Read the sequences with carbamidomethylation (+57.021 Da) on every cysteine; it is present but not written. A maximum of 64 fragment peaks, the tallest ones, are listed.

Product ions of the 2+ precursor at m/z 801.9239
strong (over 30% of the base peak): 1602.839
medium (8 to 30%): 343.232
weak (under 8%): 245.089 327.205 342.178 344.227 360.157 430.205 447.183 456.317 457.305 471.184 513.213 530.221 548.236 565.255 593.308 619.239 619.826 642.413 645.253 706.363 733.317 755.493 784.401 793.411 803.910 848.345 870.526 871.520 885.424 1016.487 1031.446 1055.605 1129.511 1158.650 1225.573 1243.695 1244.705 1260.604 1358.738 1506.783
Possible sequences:
1) PFDSTNADLSVIPVK (very strong)
Precursor mass error: +2.0 ppm; Matched intensity: 83%; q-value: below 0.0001; From protein: Bacterial ceramide synthase (bcerS, A0A0H3C8X0); Location: 2-16; Species: Caulobacter vibrioides; Neutral mass: 1601.833 Da; Stretches of unproven order: P1-F2, N6-A7, S10-V11, P13-K15
Annotation:
m/z 1602.839: p
m/z 343.232: y3
m/z 733.317: b7
m/z 848.345: b8
m/z 456.317: y4
m/z 530.221: b5-H2O
m/z 1055.605: y10
m/z 642.413: y6
m/z 755.493: y7
m/z 360.157: b3
m/z 548.236: b5
m/z 1129.511: b11-H2O
m/z 645.253: b6-NH3
m/z 1260.604: b12
m/z 447.183: b4
m/z 1358.738: y13
m/z 870.526: y8
m/z 1031.446: b10-NH3
m/z 1243.695: y12
m/z 793.411: p-NH3++

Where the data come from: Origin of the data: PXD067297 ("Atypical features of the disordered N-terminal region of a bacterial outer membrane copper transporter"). Sample source (organism): Caulobacter vibrioides NA1000. The protein sample was treated with trypsin for digestion. Tandem mass spectra were obtained on timsTOF Pro.